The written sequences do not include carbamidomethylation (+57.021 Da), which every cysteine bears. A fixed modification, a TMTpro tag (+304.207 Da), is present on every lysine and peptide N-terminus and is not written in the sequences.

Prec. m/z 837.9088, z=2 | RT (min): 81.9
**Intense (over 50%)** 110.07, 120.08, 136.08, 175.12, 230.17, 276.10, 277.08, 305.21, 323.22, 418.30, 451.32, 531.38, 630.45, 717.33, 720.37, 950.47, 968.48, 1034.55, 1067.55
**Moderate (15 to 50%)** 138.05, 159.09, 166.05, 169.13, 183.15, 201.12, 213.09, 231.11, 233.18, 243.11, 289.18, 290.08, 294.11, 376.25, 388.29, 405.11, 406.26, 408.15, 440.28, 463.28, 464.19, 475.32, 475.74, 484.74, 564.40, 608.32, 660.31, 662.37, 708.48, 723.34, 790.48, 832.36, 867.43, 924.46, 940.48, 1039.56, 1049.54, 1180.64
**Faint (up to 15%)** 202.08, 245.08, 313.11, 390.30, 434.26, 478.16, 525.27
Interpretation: TGPCFTVISNQM(+15.99) (prob. 0.99)
Modified residues: oxidation on M12
Elemental formula: C65[13C]7H116N16[15N]2O23S2
Calculated monoisotopic mass: 1673.8078 Da
Matched intensity: 36%
Bond coverage: 10 of 11
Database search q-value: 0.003
Termini: one end was not made by the enzyme
Order not fixed by the main ion series: P3-C4
Marked peaks: imm(F) at 120.08, y1 at 166.05, y2-H2O at 276.10, y2-NH3 at 277.08, y2 at 294.11, cleaved tag at 305.21, b1 at 406.26, y3 at 408.15, b2 at 463.28, y4-NH3 at 478.16, b4 at 720.37, b5 at 867.43, a6 at 940.48, b6-H2O at 950.47, b6 at 968.48, a7 at 1039.56, b7-H2O at 1049.54, b7 at 1067.55, b8 at 1180.64

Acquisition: Species sampled: Homo sapiens. Enzymatic digestion was performed using trypsin. Setup: Orbitrap Exploris 480, HCD.